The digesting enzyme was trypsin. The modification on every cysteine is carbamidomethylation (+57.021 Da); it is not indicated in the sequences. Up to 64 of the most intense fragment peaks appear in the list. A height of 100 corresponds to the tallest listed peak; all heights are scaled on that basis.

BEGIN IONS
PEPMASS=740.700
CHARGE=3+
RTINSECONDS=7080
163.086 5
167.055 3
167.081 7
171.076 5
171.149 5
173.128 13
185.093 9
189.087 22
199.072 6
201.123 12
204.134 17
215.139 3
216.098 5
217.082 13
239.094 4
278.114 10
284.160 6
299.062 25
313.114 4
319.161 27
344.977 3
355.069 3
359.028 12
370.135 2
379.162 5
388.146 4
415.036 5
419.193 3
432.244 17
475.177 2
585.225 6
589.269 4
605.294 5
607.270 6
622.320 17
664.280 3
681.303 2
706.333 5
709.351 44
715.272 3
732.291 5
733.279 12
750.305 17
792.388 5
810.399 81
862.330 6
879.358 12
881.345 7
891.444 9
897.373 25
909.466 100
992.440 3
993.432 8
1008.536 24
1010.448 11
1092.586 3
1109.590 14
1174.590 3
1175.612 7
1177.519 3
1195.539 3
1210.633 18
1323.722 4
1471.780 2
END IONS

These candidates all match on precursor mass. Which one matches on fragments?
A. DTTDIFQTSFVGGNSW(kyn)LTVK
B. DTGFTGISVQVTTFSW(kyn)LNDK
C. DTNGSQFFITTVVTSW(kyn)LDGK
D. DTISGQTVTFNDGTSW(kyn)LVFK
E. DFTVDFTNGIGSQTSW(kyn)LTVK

Candidate C. For the b and y ions, the match counts are 1 for A, 1 for B, 17 for C, 1 for D and 0 for E.

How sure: 0.90
Fragment assignments: 909.466 y8, 810.399 y7, 709.351 y6, 319.161 y3, 897.373 b8, 1008.536 y9, 189.087 a2, 1210.633 y11, 750.305 b7, 622.320 y5, 204.134 y2, 432.244 y4, 1109.590 y10, 217.082 b2, 173.128 TV-CO internal, 733.279 b7-NH3, 201.123 TV internal, 879.358 b8-H2O, 1010.448 b9, 278.114 SW(kyn) internal, 993.432 b9-NH3, 585.225 b6-H2O, 199.072 b2-H2O, 216.098 TN internal, 732.291 b7-H2O, 792.388 y7-H2O, 605.294 y5-NH3, 379.162 TSW(kyn) internal, 388.146 b4, 313.114 b3-H2O, 1323.722 y12, 215.139 IT internal, 992.440 b9-H2O, 419.193 W(kyn)LD internal, 370.135 b4-H2O, 475.177 b5